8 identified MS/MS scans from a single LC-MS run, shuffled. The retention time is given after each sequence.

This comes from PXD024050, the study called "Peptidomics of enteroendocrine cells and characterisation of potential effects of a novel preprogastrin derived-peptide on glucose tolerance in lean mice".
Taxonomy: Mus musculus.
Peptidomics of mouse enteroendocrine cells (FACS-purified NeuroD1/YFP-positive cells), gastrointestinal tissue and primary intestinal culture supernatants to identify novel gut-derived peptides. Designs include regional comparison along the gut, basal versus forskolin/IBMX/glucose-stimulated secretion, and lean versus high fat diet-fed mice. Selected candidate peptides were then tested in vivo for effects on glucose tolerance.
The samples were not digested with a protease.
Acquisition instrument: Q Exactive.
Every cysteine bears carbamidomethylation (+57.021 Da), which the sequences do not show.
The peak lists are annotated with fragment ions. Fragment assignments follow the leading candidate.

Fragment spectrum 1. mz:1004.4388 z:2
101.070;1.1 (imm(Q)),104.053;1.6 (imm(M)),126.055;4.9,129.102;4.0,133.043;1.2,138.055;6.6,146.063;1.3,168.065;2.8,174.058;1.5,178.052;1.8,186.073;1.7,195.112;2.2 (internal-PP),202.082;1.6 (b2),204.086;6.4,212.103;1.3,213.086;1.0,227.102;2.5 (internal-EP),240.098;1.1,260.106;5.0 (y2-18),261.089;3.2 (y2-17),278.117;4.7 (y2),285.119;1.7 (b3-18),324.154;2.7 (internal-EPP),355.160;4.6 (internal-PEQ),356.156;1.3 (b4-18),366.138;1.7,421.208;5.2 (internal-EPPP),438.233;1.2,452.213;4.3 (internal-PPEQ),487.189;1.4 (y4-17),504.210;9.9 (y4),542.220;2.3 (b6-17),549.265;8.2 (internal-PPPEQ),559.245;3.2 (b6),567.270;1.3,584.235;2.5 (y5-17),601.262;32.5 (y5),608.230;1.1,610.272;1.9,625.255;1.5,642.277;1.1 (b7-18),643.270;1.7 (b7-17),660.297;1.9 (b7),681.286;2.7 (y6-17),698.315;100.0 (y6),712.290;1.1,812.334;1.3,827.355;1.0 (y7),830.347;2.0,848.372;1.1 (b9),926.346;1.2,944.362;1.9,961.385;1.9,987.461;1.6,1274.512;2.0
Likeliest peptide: NSTANATSTMTTEPPPEQM, 0.99
Recorded at 47.4 min

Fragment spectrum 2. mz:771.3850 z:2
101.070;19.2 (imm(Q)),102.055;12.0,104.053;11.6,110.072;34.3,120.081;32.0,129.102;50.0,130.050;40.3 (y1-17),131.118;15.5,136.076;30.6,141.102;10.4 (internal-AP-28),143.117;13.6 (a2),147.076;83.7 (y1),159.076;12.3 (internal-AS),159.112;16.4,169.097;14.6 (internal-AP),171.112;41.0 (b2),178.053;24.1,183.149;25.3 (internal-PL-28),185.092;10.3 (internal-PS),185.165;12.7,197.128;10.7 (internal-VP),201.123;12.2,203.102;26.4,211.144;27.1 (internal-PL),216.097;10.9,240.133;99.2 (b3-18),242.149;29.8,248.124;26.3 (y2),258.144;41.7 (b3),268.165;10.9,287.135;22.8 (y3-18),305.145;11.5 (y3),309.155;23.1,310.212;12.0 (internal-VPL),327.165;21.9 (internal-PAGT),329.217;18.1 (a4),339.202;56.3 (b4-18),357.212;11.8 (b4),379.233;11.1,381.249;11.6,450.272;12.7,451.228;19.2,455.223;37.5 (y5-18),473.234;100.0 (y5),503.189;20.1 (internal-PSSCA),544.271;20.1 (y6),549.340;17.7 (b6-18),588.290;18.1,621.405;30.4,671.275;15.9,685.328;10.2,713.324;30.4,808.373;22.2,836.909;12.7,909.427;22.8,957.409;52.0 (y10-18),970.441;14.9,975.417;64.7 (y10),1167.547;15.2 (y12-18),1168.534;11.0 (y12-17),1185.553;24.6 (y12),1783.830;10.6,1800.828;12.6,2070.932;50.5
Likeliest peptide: VASVPLPSSCAPAGTQ, 0.99
Recorded at 50.3 min

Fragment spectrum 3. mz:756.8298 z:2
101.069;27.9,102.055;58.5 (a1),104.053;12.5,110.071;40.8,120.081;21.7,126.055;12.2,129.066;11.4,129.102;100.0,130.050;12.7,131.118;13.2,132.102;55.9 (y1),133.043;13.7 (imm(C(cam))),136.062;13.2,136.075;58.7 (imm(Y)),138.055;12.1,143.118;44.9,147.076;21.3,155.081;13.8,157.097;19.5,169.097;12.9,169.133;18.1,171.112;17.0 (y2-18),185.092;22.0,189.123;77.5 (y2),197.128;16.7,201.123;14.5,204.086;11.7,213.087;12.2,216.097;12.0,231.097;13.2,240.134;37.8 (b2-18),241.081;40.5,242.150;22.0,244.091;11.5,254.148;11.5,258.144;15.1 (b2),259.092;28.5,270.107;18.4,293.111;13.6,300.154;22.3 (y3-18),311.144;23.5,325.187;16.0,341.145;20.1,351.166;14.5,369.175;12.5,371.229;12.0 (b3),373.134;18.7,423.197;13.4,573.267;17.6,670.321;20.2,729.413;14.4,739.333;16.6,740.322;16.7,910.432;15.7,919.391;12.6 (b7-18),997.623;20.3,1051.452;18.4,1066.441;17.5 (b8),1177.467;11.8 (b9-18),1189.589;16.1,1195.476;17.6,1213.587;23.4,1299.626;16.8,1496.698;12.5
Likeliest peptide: EKIQDCYEEEGL, 0.99
Recorded at 44.5 min

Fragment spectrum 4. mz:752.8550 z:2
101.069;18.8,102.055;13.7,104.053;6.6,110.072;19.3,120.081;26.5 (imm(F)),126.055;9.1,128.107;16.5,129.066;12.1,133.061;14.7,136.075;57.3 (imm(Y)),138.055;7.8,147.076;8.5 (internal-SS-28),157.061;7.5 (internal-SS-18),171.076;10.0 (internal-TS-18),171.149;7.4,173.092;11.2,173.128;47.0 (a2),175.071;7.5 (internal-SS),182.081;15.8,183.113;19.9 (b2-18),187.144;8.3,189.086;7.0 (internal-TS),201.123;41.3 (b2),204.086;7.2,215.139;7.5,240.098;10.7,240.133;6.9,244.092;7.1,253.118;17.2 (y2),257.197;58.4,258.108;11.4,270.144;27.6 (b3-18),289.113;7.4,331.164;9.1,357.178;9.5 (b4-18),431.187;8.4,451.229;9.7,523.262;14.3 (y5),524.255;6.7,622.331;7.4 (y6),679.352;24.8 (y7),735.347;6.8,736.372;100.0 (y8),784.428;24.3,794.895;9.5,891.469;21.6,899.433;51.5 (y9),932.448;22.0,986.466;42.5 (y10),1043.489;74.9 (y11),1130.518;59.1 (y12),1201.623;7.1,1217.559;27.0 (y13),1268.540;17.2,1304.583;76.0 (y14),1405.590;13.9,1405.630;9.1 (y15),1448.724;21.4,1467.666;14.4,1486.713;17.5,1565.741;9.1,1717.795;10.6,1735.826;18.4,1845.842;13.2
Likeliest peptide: VTSSSGSYGGVRGGSF, 0.99
Recorded at 39.2 min

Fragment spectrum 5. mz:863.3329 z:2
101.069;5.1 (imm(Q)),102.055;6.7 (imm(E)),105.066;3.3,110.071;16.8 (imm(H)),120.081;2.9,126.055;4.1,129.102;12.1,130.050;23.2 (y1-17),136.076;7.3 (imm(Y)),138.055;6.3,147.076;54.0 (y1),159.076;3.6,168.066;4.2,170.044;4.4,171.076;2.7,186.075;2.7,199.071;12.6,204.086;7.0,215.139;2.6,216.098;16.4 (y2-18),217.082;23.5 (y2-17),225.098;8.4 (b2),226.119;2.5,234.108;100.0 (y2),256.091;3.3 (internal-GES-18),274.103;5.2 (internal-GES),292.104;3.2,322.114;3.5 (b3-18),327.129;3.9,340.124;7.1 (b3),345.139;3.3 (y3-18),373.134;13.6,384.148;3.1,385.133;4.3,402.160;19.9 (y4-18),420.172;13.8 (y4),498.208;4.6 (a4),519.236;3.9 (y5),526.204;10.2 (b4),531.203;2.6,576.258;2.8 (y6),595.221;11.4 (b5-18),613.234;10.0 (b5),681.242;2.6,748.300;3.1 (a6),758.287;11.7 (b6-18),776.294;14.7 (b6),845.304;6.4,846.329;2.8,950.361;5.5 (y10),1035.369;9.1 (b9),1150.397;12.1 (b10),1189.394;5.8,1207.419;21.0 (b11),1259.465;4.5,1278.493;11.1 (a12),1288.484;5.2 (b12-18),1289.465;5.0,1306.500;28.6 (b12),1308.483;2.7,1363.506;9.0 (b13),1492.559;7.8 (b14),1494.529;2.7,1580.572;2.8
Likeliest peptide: HSDWSYSGDDGVGESQ, 0.99
Recorded at 42.8 min

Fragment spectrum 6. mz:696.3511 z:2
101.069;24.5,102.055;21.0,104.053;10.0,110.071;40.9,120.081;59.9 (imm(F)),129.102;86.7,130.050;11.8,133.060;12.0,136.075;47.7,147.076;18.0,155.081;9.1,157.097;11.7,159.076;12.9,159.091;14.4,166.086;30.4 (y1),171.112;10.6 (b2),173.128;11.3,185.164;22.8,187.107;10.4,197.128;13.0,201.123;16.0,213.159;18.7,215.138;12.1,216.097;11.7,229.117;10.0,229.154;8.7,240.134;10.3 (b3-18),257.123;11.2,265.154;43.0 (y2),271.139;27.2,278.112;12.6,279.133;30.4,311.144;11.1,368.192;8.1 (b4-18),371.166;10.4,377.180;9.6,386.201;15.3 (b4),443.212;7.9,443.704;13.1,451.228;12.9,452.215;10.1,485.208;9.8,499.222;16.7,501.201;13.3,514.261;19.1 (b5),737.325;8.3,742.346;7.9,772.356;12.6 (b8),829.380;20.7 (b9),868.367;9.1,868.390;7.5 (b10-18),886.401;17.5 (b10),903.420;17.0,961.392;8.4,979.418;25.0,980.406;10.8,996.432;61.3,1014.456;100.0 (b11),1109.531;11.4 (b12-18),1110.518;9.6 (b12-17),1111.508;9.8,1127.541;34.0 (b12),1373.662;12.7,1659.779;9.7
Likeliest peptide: LGSQQGSNGGQIVF, 0.99
Recorded at 53.8 min

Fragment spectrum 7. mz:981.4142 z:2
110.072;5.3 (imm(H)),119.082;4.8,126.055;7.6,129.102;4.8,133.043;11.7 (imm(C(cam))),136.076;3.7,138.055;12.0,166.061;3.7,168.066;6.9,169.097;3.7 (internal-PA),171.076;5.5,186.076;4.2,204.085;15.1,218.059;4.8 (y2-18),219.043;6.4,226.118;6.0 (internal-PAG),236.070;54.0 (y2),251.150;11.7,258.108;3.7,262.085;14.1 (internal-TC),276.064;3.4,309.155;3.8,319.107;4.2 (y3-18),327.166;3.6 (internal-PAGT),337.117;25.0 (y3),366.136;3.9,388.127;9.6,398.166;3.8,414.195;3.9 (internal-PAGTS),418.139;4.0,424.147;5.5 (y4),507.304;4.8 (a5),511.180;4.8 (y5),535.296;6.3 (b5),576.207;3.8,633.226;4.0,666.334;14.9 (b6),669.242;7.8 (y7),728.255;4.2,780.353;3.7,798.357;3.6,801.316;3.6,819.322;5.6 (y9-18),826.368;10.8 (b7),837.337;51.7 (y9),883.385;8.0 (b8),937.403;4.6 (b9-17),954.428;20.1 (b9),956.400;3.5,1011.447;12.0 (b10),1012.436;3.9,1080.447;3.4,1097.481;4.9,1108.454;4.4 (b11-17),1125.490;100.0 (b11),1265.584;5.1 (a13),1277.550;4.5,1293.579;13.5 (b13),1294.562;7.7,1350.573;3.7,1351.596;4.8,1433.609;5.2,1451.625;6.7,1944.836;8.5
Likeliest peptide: AVINHMCGAGNPAGTSSTCG, 0.99
Recorded at 36.5 min

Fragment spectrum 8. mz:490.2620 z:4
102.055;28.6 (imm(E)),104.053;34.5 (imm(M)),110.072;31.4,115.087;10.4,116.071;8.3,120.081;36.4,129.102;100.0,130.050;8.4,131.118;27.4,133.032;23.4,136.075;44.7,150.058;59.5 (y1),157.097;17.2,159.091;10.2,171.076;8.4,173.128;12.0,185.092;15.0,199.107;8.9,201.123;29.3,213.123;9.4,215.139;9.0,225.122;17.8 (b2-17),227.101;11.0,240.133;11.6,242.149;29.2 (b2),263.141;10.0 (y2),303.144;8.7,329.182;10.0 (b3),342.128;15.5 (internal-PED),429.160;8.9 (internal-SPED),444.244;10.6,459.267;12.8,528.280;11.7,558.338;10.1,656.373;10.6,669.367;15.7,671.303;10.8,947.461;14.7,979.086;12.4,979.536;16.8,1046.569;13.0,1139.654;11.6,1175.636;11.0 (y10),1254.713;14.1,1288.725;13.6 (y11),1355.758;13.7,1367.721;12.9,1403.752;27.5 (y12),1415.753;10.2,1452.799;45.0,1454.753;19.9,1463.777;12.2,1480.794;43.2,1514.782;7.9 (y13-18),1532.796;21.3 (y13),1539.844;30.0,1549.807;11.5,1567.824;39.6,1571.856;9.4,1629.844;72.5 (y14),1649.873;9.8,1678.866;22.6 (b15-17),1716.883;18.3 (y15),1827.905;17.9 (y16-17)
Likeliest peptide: IQSPEDLEKLKKDGNLM, 0.99
Recorded at 56.8 min